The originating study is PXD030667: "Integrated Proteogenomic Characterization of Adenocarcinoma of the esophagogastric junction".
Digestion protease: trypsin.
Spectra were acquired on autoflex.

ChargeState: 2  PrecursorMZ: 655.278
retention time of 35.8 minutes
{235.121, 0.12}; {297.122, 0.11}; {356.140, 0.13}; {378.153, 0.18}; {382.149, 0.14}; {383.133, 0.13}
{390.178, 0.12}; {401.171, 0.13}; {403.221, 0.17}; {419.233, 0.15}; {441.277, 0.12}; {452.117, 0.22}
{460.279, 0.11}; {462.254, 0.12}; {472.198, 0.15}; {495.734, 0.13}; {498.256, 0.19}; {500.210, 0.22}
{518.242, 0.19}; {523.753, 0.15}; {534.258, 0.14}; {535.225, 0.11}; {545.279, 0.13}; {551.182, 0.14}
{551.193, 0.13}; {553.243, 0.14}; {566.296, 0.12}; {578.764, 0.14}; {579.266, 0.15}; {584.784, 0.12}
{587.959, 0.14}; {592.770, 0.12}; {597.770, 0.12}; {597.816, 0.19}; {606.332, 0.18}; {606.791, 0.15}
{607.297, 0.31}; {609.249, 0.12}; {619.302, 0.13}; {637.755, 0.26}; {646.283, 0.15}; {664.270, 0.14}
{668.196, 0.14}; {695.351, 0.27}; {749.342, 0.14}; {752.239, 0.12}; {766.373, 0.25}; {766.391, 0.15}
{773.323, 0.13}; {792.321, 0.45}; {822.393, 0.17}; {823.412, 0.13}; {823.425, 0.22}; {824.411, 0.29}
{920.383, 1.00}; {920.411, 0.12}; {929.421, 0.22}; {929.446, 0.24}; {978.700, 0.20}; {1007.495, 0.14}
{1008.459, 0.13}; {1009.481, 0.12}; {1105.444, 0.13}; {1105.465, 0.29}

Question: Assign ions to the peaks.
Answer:
452.117 → y3 +HS[+79.9663]E
551.182 → y4 +V
664.270 → y5 +L
792.321 → y7 +GA
920.383 → y9 +GA
1105.465 → y11 +GQ
553.243 → y11++
390.178 → b4
518.242 → b6 +GA
646.283 → b8 +GA
498.256 → b11++ +LVH
566.296 → y5-H3PO4
1007.495 → y11-H3PO4

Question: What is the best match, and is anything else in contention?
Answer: GFGQGAGALVHS[+79.9663]E
Reliability: 99%

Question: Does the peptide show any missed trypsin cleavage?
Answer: Count: 0.

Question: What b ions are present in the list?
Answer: b4, b6, b8 and b11.